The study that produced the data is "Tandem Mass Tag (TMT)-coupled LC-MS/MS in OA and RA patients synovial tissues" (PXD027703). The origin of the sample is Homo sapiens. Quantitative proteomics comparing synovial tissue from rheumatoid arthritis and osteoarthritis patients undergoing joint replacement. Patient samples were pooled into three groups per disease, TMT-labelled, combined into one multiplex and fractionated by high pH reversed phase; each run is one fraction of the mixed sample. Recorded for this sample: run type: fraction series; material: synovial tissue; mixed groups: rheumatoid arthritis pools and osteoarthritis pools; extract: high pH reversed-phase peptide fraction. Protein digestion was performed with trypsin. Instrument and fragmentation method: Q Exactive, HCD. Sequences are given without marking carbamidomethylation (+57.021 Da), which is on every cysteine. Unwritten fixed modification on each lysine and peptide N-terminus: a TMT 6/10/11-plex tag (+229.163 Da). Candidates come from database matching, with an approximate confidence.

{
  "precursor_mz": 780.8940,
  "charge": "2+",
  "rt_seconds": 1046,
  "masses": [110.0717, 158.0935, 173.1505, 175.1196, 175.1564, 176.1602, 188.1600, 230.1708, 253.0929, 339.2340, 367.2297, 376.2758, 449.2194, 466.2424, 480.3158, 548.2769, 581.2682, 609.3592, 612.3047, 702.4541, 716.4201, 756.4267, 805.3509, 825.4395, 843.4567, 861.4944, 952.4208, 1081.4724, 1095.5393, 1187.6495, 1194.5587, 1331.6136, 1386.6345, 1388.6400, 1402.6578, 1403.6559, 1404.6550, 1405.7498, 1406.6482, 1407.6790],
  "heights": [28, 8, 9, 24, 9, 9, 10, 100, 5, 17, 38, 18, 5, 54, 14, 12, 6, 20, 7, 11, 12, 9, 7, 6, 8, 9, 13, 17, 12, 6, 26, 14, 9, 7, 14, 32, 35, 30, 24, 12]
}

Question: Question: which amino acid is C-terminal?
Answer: R (arginine).

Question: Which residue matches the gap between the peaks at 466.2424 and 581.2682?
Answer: The observed gap, 115.0258, agrees with the residue mass of aspartate (D), 115.0269.

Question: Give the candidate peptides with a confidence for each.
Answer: HLEFSHDQYR
Assignment confidence: firm

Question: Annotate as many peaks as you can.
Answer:
y1: 175.1196
y3: 466.2424
y4: 581.2682
y7: 952.4208
y8: 1081.4724
y9: 1194.5587
b1: 367.2297
b2: 480.3158
b3: 609.3592
b4: 756.4267
b5: 843.4567
b7: 1095.5393
b7++: 548.2769
b8++: 612.3047
y1-NH3: 158.0935
y3-NH3: 449.2194
b5-H2O: 825.4395
a1: 339.2340
HD internal: 253.0929
Imm-H: 110.0717
intact tag: 230.1708

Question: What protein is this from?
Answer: N-acetylneuraminate-9-phosphate synthase (NANS, Q9NR45), residues 87 to 96.

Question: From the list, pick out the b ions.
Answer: b1, b2, b3, b4, b5, b7 and b8.

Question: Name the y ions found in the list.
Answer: y1, y3, y4, y7, y8 and y9.

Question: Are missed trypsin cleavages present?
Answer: None.